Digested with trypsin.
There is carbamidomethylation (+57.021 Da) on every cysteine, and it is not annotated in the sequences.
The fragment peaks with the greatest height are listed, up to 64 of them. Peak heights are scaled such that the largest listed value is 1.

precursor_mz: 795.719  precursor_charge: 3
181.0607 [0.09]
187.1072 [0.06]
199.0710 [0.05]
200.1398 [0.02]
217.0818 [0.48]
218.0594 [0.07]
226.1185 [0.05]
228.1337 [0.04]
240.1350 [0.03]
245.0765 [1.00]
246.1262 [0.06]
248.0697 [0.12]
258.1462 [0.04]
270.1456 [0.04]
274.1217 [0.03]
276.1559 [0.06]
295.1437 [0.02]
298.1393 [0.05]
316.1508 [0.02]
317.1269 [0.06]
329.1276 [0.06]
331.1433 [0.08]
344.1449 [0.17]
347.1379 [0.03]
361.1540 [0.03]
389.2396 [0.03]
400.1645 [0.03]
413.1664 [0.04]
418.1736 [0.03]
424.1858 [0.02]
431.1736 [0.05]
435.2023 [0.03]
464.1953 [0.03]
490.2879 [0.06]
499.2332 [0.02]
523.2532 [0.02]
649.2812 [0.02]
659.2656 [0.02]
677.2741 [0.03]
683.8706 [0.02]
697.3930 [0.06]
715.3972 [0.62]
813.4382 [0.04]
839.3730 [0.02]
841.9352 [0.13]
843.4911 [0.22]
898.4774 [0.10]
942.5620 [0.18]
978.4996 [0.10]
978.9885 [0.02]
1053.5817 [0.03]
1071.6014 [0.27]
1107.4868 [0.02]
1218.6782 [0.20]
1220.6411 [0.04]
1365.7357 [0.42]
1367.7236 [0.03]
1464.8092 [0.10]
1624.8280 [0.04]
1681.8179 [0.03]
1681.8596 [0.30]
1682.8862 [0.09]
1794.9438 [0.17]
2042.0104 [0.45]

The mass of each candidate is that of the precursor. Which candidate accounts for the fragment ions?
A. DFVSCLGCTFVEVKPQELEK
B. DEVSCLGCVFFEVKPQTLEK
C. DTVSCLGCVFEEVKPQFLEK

Candidate B, DEVSCLGCVFFEVKPQTLEK.

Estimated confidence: 0.99
Annotated peaks:
- 187.11: internal VS
- 217.08: a2
- 218.06: internal GC
- 226.12: internal PQ
- 245.08: b2
- 246.13: internal CL-CO
- 248.07: internal SC
- 258.15: y2-H2O
- 274.12: internal CL
- 276.16: y2
- 295.14: internal FF
- 316.15: a3
- 317.13: internal GCV
- 329.13: internal VSC-H2O
- 331.14: internal CLG
- 344.14: b3
- 347.14: internal VSC
- 361.15: internal SCL
- 389.24: y3
- 413.17: b4-H2O
- 418.17: internal SCLG
- 424.19: internal FFE
- 431.17: b4
- 464.20: internal GCVF
- 490.29: y4
- 523.25: internal VFFE
- 697.39: y6-H2O
- 715.40: y6
- 843.49: y7
- 942.56: y8
- 1053.58: y9-H2O
- 1071.60: y9
- 1218.68: y10
- 1365.74: y11
- 1464.81: y12
- 1624.83: y13
- 1681.86: y14
- 1794.94: y15
- 2042.01: y17